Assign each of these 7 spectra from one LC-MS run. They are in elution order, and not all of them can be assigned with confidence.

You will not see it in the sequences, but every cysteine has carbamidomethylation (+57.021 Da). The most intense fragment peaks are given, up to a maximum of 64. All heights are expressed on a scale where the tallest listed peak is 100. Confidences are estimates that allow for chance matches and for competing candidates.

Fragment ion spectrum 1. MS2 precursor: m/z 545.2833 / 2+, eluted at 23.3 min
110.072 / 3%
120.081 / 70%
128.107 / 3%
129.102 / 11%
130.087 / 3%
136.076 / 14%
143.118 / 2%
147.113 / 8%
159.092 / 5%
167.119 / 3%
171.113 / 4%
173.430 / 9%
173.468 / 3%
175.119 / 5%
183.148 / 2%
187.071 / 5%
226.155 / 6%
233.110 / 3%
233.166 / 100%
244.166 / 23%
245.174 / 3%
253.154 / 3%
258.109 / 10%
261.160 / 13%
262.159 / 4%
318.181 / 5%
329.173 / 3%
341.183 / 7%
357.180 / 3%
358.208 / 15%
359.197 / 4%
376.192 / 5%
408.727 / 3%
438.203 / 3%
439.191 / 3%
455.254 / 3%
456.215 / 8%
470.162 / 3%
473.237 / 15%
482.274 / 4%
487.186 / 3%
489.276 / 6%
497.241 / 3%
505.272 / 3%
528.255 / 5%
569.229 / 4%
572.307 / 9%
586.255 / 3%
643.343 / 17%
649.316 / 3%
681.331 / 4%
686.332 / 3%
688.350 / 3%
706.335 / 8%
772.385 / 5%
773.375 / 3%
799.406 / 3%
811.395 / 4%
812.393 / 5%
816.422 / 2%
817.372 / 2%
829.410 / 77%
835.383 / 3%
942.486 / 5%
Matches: {"FIGEAVN(deam)NPK": "highly likely, 95%"}
Formula: C49H76N12O16
Cleavages seen: 9 of 9
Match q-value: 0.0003
Protein's organism: Fusobacterium nucleatum
Peak assignments: 120.081 [imm F]; 129.102 [y1-H2O]; 130.087 [y1-NH3]; 143.118 [internal IG-CO]; 147.113 [y1]; 171.113 [internal IG]; 187.071 [internal GE]; 226.155 [y2-H2O]; 233.166 [a2]; 244.166 [y2]; 258.109 [internal GEA]; 261.160 [b2]; 318.181 [b3]; 341.183 [y3-NH3]; 357.180 [internal GEAV]; 358.208 [y3]; 456.215 [y4-NH3]; 473.237 [y4]; 572.307 [y5]; 643.343 [y6]; 772.385 [y7]; 811.395 [y8-H2O]; 829.410 [y8]; 942.486 [y9]

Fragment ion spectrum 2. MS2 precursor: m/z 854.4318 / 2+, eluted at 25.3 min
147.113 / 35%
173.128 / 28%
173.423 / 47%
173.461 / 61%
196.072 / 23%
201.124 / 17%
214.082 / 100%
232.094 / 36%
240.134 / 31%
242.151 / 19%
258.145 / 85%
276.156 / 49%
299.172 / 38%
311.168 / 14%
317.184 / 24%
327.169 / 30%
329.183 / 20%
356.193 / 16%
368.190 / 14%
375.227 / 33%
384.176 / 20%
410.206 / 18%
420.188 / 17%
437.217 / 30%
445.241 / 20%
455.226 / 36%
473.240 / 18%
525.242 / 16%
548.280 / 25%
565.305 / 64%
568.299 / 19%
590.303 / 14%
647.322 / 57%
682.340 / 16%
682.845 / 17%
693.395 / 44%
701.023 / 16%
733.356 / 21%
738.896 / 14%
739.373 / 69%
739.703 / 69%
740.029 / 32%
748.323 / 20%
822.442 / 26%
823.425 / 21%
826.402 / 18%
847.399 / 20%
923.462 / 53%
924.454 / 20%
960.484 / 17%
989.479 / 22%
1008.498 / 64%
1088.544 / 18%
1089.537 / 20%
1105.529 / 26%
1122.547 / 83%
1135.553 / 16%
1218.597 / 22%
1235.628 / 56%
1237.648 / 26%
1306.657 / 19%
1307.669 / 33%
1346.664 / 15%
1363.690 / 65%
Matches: {"GSSLGALNGEEKW(kyn)VEK": "highly likely, 90%"}
Formula: C73H118N20O27
Cleavages seen: 12 of 15
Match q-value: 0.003
Protein's organism: Fusobacterium nucleatum
Peak assignments: 147.113 [y1]; 173.128 [internal SL-CO]; 201.124 [internal SL]; 214.082 [b3-H2O]; 232.094 [b3]; 242.151 [internal LGA]; 258.145 [y2-H2O]; 276.156 [y2]; 299.172 [internal ALN]; 327.169 [b4-H2O]; 329.183 [internal SLGA]; 356.193 [internal GALN]; 375.227 [y3]; 445.241 [a6]; 455.226 [b6-H2O]; 473.240 [b6]; 548.280 [y4-NH3]; 565.305 [y4]; 568.299 [b7-H2O]; 682.340 [y12++]; 682.845 [y12++ M+1]; 693.395 [y5]; 738.896 [y13++]; 739.373 [b9-H2O]; 822.442 [y6]; 1008.498 [y8]; 1105.529 [y9-NH3]; 1122.547 [y9]; 1218.597 [y10-NH3]; 1235.628 [y10]; 1306.657 [y11]; 1346.664 [y12-NH3]; 1363.690 [y12]

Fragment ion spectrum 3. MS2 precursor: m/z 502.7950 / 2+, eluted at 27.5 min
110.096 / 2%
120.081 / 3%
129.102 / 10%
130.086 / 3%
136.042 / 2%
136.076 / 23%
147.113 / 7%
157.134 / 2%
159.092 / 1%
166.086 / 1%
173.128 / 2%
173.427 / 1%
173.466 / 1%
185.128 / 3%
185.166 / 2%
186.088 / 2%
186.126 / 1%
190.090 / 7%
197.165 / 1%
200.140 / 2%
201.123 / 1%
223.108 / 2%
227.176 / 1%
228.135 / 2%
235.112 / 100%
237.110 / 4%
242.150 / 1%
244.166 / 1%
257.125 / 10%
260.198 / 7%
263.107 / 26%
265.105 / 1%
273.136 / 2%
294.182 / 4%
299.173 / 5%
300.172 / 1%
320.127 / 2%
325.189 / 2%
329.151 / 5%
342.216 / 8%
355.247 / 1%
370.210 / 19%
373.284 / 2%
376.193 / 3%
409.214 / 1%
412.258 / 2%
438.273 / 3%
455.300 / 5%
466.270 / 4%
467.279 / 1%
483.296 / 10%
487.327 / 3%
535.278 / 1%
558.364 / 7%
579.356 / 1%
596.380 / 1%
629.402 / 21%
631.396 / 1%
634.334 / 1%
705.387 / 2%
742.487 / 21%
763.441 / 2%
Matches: {"M(diox)VIAANIIK": "highly likely, 85%"}
Formula: C44H81N11O13S
Cleavages seen: 7 of 8
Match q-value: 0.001
Protein's organism: Fusobacterium nucleatum
Peak assignments: 129.102 [y1-H2O]; 130.086 [y1-NH3]; 136.042 [a1]; 147.113 [y1]; 157.134 [internal IA-CO]; 185.128 [internal IA]; 186.088 [internal AN]; 200.140 [internal NI-CO]; 227.176 [internal II]; 228.135 [internal NI]; 235.112 [a2]; 244.166 [y4++]; 257.125 [internal AAN]; 260.198 [y2]; 263.107 [b2]; 299.173 [internal ANI]; 370.210 [internal IAAN]; 373.284 [y3]; 376.193 [b3]; 412.258 [internal ANII]; 487.327 [y4]; 558.364 [y5]; 629.402 [y6]; 742.487 [y7]

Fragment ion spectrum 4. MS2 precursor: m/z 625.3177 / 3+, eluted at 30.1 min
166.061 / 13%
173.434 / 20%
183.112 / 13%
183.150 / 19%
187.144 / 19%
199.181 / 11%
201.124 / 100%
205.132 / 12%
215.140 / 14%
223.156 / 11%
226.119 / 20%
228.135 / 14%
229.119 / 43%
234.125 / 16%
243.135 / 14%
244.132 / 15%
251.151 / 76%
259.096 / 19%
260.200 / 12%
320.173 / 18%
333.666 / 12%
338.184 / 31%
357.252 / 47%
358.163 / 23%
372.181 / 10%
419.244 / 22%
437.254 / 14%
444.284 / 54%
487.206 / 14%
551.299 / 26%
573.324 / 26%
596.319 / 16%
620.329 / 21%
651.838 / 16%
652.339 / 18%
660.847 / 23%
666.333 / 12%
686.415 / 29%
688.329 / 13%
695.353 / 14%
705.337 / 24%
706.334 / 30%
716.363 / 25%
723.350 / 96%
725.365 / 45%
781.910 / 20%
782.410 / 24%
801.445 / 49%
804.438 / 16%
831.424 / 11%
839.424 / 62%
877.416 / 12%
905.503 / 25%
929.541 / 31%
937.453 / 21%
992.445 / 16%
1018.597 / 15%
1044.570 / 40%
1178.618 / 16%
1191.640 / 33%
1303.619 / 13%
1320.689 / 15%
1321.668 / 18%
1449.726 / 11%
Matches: {"GAVASFYCITAITDKEK": "more likely than not, 75%"}
Peak assignments: 228.135 [b3]; 620.329 [y5]; 804.438 [y7]; 905.503 [y8]; 1018.597 [y9]; 1178.618 [y10]

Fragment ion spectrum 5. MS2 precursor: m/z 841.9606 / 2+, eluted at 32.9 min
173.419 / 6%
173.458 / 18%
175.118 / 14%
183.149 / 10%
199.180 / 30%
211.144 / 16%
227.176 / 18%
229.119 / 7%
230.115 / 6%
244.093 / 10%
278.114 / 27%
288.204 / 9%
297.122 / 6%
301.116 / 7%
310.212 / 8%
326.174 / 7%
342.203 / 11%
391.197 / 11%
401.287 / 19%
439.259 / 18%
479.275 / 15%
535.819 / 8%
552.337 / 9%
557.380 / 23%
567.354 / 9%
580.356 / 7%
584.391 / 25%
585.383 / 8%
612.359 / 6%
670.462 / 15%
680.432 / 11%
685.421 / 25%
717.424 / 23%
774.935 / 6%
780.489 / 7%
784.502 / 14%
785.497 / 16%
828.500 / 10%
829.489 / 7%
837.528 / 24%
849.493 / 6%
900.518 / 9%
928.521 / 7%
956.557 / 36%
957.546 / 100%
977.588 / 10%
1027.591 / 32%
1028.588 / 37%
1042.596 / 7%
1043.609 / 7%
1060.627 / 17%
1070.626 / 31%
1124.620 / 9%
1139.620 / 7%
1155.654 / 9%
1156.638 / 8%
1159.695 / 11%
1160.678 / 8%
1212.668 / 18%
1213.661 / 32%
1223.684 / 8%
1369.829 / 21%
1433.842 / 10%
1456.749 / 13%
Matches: {"LLDQGQAGDN(deam)IGVLLR": "almost certain, 98%"}
Formula: C72H123N21O25
Cleavages seen: 13 of 15
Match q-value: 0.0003
Protein's organism: Fusobacterium nucleatum
Peak assignments: 175.118 [y1]; 199.180 [a2]; 227.176 [b2]; 244.093 [internal AGD]; 288.204 [y2]; 301.116 [internal DQG]; 342.203 [b3]; 401.287 [y3]; 479.275 [y9++]; 557.380 [y5]; 670.462 [y6]; 785.497 [y7]; 900.518 [y8]; 957.546 [y9]; 1028.588 [y10]; 1139.620 [y11-NH3]; 1156.638 [y11]; 1213.661 [y12]; 1456.749 [y14]

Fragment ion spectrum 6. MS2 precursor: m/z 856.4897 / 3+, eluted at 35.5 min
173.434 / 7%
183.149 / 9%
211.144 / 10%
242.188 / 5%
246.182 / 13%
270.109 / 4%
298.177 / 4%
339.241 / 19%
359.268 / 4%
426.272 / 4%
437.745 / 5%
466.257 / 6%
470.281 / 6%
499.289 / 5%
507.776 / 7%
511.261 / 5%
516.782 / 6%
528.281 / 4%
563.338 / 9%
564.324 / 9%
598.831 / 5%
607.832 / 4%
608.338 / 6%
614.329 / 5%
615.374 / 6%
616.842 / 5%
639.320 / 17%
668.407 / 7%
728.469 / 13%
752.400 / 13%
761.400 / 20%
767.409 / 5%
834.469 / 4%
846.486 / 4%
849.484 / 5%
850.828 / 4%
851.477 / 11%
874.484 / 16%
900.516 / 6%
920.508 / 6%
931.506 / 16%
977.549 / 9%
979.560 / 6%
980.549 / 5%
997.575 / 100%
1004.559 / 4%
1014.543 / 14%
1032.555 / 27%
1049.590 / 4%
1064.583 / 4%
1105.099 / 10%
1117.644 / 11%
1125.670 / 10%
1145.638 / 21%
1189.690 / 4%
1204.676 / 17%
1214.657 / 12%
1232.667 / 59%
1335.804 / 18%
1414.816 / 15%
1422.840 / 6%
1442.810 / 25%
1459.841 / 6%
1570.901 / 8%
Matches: {"(ac)-RSAIGSFLGTLSPLKPGDLGAQIVK": "less likely, 35%"}
Peak assignments: 183.149 [internal PL-CO]; 211.144 [internal PL]; 242.188 [internal LK]; 246.182 [y2]; 270.109 [internal PGD]; 298.177 [internal LSP]; 339.241 [internal PLK]; 359.268 [y3]; 426.272 [internal SPLK]; 437.745 [b8++]; 466.257 [b9++]; 470.281 [b4]; 499.289 [y10++]; 507.776 [b10-H2O++]; 516.782 [b10++]; 563.338 [y11++]; 564.324 [b11-H2O++]; 607.832 [b12-H2O++]; 608.338 [b12-H2O++ M+1]; 614.329 [b6]; 616.842 [b12++]; 668.407 [y13++]; 728.469 [y7]; 761.400 [b7]; 846.486 [a8]; 850.828 [parent-NH3+++]; 874.484 [b8]; 900.516 [y9]; 920.508 [b18++]; 931.506 [b9]; 979.560 [y10-H2O]; 980.549 [y10-NH3]; 997.575 [y10]; 1004.559 [a10]; 1014.543 [b10-H2O]; 1032.555 [b10]; 1105.099 [b22++]; 1117.644 [a11]; 1125.670 [y11]; 1145.638 [b11]; 1204.676 [a12]; 1214.657 [b12-H2O]; 1232.667 [b12]; 1335.804 [y13]; 1414.816 [a14]; 1422.840 [y14]; 1442.810 [b14]; 1570.901 [b15]

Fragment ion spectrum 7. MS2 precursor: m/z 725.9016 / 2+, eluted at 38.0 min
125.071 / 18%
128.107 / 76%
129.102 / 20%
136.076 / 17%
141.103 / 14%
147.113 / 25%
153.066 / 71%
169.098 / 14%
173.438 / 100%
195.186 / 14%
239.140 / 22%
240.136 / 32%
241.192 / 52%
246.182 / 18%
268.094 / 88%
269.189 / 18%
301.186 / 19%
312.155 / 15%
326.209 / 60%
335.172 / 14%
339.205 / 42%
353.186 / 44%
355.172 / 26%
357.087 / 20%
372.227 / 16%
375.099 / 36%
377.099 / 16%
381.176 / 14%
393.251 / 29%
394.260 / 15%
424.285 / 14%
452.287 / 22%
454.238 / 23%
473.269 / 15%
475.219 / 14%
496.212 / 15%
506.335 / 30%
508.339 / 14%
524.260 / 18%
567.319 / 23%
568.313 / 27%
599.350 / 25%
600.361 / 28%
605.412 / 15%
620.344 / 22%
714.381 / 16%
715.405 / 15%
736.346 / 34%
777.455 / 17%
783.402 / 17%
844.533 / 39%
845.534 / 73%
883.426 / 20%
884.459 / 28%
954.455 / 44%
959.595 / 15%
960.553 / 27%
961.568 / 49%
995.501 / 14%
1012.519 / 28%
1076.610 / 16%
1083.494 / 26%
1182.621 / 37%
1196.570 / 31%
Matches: {"(ac)-LLGLQTYFTAGPK": "more likely than not, 70%"}
Peak assignments: 128.107 [a1]; 129.102 [y1-H2O]; 136.076 [imm Y]; 147.113 [y1]; 241.192 [a2]; 269.189 [b2]; 301.186 [y3]; 326.209 [b3]; 372.227 [y4]; 473.269 [y5]; 620.344 [y6]; 783.402 [y7]; 884.459 [y8]; 995.501 [y9-NH3]; 1012.519 [y9]; 1182.621 [y11]

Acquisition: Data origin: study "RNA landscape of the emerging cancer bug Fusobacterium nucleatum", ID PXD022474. In terms of species, the sample is from Fusobacterium nucleatum subsp. nucleatum ATCC 23726. The study maps the RNA landscape of Fusobacterium nucleatum and tests the regulatory sRNA FoxI by proteomics. Total protein or outer membrane fractions were analysed from bacteria carrying an empty vector, a FoxI overexpression plasmid, or a plasmid expressing the mutant FoxI-3C, with a gel region of interest analysed. Recorded for this sample: strain: ATCC 23726. The peptides result from digestion with trypsin. Mass spectrometer: Orbitrap Fusion. Fragmentation method: HCD.